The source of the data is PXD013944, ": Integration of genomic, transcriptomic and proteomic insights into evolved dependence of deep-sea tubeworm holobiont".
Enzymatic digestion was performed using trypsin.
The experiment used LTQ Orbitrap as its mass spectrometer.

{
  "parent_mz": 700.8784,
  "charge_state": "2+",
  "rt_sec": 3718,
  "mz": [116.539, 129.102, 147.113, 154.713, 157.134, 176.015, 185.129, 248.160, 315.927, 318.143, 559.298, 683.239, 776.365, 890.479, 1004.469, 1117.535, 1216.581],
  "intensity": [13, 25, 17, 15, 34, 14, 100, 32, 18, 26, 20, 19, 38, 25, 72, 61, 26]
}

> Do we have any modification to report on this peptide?
No modification to report.

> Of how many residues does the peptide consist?
It contains 12 residues.

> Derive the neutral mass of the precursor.
Using (m/z − 1.00728) × 2, the mass is 1399.742 Da.

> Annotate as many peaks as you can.
147.113 → y1 +K
248.160 → y2 +T
776.365 → y6
1004.469 → y8 +DL
1117.535 → y9 +I
185.129 → b2 +IA
129.102 → y1-H2O
157.134 → a2

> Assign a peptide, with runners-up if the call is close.
- IAVIDLHDFETK, near certain, 99%